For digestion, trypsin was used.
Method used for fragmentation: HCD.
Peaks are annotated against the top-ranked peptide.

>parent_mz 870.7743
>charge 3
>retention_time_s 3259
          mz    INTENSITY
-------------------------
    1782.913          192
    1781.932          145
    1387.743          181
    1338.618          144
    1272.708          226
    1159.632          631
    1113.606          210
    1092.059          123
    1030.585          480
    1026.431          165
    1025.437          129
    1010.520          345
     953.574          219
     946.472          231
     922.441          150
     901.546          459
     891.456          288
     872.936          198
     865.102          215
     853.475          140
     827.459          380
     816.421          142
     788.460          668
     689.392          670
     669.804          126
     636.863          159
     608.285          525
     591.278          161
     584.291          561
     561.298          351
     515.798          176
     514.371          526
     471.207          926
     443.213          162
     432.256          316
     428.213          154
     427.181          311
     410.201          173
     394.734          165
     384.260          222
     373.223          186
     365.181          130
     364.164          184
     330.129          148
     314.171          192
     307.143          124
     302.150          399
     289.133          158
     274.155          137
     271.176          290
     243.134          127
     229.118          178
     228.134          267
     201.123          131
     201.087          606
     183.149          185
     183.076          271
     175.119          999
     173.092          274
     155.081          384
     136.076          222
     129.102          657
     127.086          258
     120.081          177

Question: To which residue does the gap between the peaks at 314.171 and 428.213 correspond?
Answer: The spacing comes out at 114.042. That corresponds to asparagine (N), residue mass 114.043.

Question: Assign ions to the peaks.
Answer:
175.12	y1 +R
432.26	y3 +KE
561.30	y4 +E
689.39	y5 +K
788.46	y6 +V
394.73	y6 2+
901.55	y7 +I
1030.59	y8 +E
515.80	y8 2+
1159.63	y9 +E
1272.71	y10 +I
636.86	y10 2+
1387.74	y11 +D
872.94	y14 2+ +NDQ
946.47	y15 2+ +F
1010.52	y16 2+ +K
1092.06	y17 2+ +Y
201.09	b2 +EA
314.17	b3 +L
428.21	b4 +N
591.28	b5 +Y
669.80	b11 2+
183.08	b2-H2O
410.20	b4-H2O
173.09	a2
865.10	precursor-NH3 3+
201.12	internal-DI-CO
228.13	internal-LN
229.12	internal-DI
243.13	internal-IE
120.08	imm F
136.08	imm Y

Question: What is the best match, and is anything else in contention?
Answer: EALNYKFNDQDIEEIVKEKER (confidence 0.99)

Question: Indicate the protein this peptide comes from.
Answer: RNA polymerase-associated protein RTF1 homolog (RTF1, Q92541), residues 481 to 501.